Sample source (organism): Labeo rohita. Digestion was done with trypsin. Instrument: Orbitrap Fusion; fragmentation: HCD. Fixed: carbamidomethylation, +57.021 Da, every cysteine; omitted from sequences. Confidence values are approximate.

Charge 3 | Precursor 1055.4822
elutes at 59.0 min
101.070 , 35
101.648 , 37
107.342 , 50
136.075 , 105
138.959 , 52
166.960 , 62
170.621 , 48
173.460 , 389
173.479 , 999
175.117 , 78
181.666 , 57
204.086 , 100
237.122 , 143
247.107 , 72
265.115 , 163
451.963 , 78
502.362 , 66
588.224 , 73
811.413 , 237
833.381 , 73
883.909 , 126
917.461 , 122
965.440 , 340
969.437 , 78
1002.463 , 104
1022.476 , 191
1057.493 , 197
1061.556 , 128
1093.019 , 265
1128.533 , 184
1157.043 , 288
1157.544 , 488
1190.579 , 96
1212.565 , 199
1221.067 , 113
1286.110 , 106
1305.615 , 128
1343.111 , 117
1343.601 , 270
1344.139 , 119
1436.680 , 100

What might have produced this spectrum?
1) YTSQDEQGAAAIYTTQMDEHLGGSAVQHR, 99%

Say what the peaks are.
  175.117 y1
  811.413 y8
  1061.556 y10
  1190.579 y11
  1305.615 y12
  1436.680 y13
  833.381 y15^2+
  883.909 y16^2+
  965.440 y17^2+
  1057.493 y19^2+
  1093.019 y20^2+
  1128.533 y21^2+
  1157.043 y22^2+
  1221.067 y23^2+
  1343.111 y25^2+
  265.115 b2
  1212.565 y23-NH3^2+
  247.107 b2-H2O
  237.122 a2
  101.070 imm Q
  136.075 imm Y
  1157.544 y22^2+ iso1
  1343.601 y25^2+ iso1